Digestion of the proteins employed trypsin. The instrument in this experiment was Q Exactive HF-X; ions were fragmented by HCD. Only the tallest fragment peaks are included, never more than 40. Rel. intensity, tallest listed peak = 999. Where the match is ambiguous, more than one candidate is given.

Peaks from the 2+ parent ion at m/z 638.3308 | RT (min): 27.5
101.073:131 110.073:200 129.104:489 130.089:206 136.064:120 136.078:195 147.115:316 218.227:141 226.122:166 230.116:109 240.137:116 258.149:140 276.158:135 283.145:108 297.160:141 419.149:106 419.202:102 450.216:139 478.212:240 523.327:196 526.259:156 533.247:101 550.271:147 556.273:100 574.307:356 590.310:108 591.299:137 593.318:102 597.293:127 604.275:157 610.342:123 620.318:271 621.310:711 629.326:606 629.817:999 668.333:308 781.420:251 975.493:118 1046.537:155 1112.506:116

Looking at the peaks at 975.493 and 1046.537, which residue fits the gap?
Between the peaks lies a gap of 71.044, matching alanine (A), for which the residue mass is 71.037.

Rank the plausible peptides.
QTAGHIAASYEK (confident, 99%)

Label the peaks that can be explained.
y1 = 147.115 | y2 = 276.158 | y4 = 526.259 | y5 = 597.293 | y6 = 668.333 | y7 = 781.420 | y9 = 975.493 | y10 = 1046.537 | b2 = 230.116 | y1-H2O = 129.104 | y1-NH3 = 130.089 | y2-H2O = 258.149 | b3-H2O = 283.145 | b5-NH3 = 478.212 | b6-H2O = 590.310 | b6-NH3 = 591.299 | b11-NH3 = 1112.506 | b11-H2O++ = 556.273 | a1 = 101.073 | precursor-H2O++ = 629.326 | precursor-NH3++ = 629.817 | imm. H = 110.073 | imm. Y = 136.078

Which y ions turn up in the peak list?
y1, y2, y4, y5, y6, y7, y9 and y10.

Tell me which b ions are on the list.
b2.

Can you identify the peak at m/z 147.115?
Assignment for m/z 147.115: y1, i.e. the last residue (K), charge 1+.

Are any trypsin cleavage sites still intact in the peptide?
No.